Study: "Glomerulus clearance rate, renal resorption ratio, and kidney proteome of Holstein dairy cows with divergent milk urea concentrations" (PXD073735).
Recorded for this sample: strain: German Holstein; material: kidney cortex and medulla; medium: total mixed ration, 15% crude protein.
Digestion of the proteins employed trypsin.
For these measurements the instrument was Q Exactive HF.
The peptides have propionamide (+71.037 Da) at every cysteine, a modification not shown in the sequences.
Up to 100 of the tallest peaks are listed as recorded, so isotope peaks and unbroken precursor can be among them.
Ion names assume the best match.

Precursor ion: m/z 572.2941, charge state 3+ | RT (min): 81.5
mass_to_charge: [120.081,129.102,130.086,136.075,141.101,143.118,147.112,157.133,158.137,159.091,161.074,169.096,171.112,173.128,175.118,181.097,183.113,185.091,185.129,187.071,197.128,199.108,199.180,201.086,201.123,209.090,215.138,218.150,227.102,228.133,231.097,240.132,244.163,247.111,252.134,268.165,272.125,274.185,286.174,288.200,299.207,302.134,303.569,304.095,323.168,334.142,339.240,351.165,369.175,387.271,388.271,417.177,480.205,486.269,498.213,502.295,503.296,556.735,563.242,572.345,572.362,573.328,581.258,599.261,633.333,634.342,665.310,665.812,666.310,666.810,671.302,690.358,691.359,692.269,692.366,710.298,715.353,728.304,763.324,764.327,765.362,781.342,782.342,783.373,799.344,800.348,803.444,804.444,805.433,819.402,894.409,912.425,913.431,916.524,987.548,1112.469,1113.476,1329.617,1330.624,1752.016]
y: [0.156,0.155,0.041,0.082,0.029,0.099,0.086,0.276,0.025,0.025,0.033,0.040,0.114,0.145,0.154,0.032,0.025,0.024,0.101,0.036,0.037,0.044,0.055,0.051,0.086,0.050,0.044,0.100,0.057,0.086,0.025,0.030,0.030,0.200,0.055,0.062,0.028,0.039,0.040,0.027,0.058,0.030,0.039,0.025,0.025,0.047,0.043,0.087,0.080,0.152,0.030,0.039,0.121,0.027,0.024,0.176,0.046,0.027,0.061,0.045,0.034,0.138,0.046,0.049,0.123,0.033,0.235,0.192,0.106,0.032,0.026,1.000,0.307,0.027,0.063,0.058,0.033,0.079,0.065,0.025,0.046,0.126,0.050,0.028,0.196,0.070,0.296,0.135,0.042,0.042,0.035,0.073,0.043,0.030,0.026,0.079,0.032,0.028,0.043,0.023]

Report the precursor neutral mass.
It is 1713.860 Da, since (m/z − 1.00728) × 3 gives that value.

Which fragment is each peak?
- PA-CO internal, 141.101
- LG-CO internal, 143.118
- PA internal, 169.096
- LG internal, 171.112
- y1, 175.118
- a2, 199.108
- AE internal, 201.086
- b2-H2O, 209.090
- b2, 227.102
- ET internal, 231.097
- PAA internal, 240.132
- AAE internal, 272.125
- y2, 274.185
- AET internal, 302.134
- GMD internal, 304.095
- b4-H2O, 351.165
- b4, 369.175
- y3, 387.271
- y3 13C, 388.271
- LGMD internal, 417.177
- b5-H2O, 480.205
- b5, 498.213
- y4, 502.295
- y4 13C, 503.296
- b6-H2O, 581.258
- b6, 599.261
- y5, 633.333
- y5 13C, 634.342
- y6, 690.358
- y6 13C, 691.359
- y6 13C2, 692.366
- b7-H2O, 710.298
- b7, 728.304
- b8-H2O, 781.342
- b8-H2O 13C, 782.342
- b8, 799.344
- b8 13C, 800.348
- y7, 803.444
- y7 13C, 804.444
- b9-H2O, 894.409
- b9, 912.425
- b9 13C, 913.431
- y8, 916.524
- y9, 987.548

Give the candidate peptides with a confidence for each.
{"EPAAETEALLGMDLVR": 0.99}

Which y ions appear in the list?
y1, y2, y3, y4, y5, y6, y7, y8 and y9.

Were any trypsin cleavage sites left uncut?
It has none.